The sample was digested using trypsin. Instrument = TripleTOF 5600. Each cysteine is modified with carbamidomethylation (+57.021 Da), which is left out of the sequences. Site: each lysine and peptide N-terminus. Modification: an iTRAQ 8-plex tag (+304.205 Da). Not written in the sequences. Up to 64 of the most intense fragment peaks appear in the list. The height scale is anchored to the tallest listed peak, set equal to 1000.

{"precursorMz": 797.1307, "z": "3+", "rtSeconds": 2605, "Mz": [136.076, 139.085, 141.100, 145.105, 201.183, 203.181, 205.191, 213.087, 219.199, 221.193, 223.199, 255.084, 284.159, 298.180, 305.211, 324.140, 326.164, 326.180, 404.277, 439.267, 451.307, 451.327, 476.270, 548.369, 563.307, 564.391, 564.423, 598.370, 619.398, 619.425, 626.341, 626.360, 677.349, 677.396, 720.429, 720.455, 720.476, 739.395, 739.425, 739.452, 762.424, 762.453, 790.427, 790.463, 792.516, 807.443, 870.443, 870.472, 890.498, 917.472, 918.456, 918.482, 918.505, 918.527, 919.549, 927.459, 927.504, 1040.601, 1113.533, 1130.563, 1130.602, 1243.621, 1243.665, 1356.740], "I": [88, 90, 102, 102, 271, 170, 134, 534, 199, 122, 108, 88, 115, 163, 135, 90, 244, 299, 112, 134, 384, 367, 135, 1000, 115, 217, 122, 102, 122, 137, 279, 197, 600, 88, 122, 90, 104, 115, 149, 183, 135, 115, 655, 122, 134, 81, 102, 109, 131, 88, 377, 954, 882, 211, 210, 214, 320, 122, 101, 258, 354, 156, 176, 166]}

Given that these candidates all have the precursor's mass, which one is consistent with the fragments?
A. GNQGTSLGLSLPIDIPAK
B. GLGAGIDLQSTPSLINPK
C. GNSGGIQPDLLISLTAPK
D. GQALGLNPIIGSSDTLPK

Result: C, GNSGGIQPDLLISLTAPK. Matches among the b and y ions: 3 for A, 2 for B, 12 for C and 3 for D.

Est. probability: 99%
Peak labels:
* 305.211 = cleaved tag
* 451.327 = y1
* 476.270 = b2
* 548.369 = y2
* 563.307 = b3
* 619.398 = y3
* 677.349 = b5
* 720.455 = y4
* 790.427 = b6
* 890.498 = a7
* 918.505 = b7
* 1113.533 = b9-NH3
* 1130.563 = b9
* 1243.665 = b10
* 1356.740 = b11